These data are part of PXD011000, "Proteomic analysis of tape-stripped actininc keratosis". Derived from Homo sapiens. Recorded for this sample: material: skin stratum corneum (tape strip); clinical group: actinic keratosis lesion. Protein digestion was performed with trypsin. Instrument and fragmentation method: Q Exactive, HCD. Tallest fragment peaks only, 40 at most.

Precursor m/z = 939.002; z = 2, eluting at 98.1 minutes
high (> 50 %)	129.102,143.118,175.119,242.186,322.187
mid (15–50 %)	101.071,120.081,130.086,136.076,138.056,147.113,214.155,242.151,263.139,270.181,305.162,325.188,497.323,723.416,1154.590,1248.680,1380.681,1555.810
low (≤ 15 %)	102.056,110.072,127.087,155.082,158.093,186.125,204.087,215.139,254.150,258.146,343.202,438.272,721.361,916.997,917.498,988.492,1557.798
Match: (+57.02)-LVARPEPATGYTLEFR - speculative, 30%
Precursor neutral mass: 1875.989 Da
Assigned peaks: y2 322.187, a1 143.118, y1 175.119, a2 242.186, immonium F 120.081, b2 270.181, immonium Y 136.076, y10 1154.590, y12 1380.681, b14 1555.810, b6 723.416, b4 497.323, y2-NH3 305.162, immonium E 102.056, internal-TL 215.139, y1-NH3 158.093